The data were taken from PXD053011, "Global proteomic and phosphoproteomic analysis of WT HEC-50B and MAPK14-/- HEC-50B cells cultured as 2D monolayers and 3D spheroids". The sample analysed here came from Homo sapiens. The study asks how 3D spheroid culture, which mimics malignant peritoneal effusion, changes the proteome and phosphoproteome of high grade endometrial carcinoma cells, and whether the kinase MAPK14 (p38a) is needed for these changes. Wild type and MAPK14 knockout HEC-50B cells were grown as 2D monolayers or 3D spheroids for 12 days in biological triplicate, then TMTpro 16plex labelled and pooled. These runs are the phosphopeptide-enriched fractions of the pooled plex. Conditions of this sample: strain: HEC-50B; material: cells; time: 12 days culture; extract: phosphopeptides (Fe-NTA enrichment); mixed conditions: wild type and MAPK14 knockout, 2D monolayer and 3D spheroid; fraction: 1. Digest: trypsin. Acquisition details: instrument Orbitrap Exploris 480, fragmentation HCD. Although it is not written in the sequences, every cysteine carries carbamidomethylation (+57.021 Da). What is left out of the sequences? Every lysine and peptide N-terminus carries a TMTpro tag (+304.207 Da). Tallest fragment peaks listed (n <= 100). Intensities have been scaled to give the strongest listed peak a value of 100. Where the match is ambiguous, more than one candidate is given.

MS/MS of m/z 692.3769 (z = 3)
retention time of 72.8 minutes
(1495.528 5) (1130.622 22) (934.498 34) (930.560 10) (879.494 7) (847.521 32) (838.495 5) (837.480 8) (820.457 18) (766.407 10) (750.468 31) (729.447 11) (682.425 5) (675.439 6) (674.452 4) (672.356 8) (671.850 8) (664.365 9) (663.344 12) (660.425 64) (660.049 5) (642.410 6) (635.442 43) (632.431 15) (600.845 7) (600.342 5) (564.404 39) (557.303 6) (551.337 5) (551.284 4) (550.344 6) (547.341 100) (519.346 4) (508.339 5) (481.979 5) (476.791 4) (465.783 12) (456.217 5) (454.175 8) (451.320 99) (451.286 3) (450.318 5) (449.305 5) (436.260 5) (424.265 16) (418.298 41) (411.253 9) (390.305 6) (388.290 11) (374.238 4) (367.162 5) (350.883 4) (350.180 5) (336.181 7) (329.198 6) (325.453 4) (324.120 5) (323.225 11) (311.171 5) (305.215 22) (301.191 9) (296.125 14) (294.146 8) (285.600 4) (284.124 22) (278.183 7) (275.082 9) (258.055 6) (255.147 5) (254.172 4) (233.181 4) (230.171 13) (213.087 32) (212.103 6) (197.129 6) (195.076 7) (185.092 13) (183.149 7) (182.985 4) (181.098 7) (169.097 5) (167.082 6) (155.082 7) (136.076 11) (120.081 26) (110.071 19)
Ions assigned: 185.092 -> int PD-CO | 213.087 -> int PD | 275.082 -> int CN | 284.124 -> int PDA | 305.215 -> tag ion | 390.305 -> a1 | 418.298 -> b1 | 424.265 -> y5 2+ | 451.320 -> y1 | 465.783 -> y6-H3PO4 2+ | 519.346 -> a2 | 547.341 -> b2 | 564.404 -> y2 | 632.431 -> a3 | 635.442 -> y3 | 642.410 -> b3-H2O | 660.425 -> b3 | 750.468 -> y4 | 820.457 -> b4 | 847.521 -> y5 | 930.560 -> y6-H3PO4 | 934.498 -> b5 | 1130.622 -> b7-H3PO4
Match: LEICNLT[+79.9663]PDALK
Estimated confidence: very strong
Next best: nothing close
Modified residues: phosphorylation on T7; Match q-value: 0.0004; Taxon: Homo sapiens; Precursor neutral mass: 2074.109 Da